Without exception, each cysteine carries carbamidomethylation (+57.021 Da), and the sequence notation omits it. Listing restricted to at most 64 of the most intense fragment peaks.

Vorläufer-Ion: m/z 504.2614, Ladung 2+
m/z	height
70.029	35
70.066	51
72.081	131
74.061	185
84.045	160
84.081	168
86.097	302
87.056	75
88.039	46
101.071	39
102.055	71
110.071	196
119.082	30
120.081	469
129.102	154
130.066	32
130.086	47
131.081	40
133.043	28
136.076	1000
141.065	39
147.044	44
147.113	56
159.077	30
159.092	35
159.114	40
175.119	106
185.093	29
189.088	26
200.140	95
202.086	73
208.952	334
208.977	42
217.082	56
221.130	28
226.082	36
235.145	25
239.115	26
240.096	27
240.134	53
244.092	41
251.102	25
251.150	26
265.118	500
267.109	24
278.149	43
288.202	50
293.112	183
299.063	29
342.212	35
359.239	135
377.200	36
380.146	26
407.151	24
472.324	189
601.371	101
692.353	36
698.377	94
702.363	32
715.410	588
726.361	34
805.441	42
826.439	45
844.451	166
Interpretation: YENAQ[Deamidated]LIR [95%]
Modified residues: deamidation on Q5 | Chemical formula: C44H70N12O15 | Mass error: -0.1 ppm | Explained intensity: 51% | Cleavages seen: 5 of 7 | Precursor neutral mass: 1006.508 Da
Fragment assignments: 84.045 Imm-E-H2O, 86.097 Imm-L/I, 87.056 Imm-N, 102.055 Imm-E, 136.076 Imm-Y, 175.119 y1, 226.082 EN-H2O internal, 244.092 EN internal, 265.118 a2, 288.202 y2, 293.112 b2, 407.151 b3, 601.371 y5, 698.377 y6-NH3, 715.410 y6, 826.439 y7-H2O, 844.451 y7

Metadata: In terms of species, the sample is from Plasmodium berghei anka. The study seeks kinetochore and spindle assembly checkpoint proteins in apicomplexan parasites, which lack most canonical kinetochore components. Tagged candidate proteins in Plasmodium berghei were immunoprecipitated and their interacting partners identified by LC-MS/MS, leading to nine new apicomplexan kinetochore proteins. Sample details: strain: ANKA; extract: immunoprecipitation (on-bead digest). These spectra were measured on Q Exactive HF.